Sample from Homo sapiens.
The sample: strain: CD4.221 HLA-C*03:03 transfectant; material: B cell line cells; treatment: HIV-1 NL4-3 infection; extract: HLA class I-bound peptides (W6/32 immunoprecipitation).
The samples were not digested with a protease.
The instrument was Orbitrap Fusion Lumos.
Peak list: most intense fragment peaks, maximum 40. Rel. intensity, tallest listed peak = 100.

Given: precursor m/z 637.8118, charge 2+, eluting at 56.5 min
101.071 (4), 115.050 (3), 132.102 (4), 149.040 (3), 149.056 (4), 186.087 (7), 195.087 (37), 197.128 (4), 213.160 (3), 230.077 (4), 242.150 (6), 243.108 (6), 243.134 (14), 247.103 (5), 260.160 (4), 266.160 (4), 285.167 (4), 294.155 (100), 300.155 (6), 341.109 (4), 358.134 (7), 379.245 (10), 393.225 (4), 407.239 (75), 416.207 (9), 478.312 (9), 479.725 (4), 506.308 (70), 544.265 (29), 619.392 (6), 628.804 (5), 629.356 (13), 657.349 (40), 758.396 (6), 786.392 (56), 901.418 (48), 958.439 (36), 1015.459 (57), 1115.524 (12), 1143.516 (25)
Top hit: RQMQLEDGGQL
Certainty: secure, 99%
Runners-up: none
Modifications: none | Backbone bonds with an ion: 9 of 10 | Protein: Ribosome biogenesis protein SLX9 homolog (SLX9, Q9NSI2) | Neutral mass: 1273.609 Da
Fragment assignments:
imm(Q): 101.071
int(GG): 115.050
y1: 132.102
int(GQ): 186.087
int(DGG): 230.077
y2-18: 242.150
int(GGQ): 243.108
y2-17: 243.134
y2: 260.160
b2: 285.167
y3-17: 300.155
int(DGGQ): 358.134
b3: 416.207
b8^2: 479.725
b4: 544.265
precursor-18^2: 628.804
a5: 629.356
b5: 657.349
a6: 758.396
b6: 786.392
b7: 901.418
b8: 958.439
b9: 1015.459
a10: 1115.524
b10: 1143.516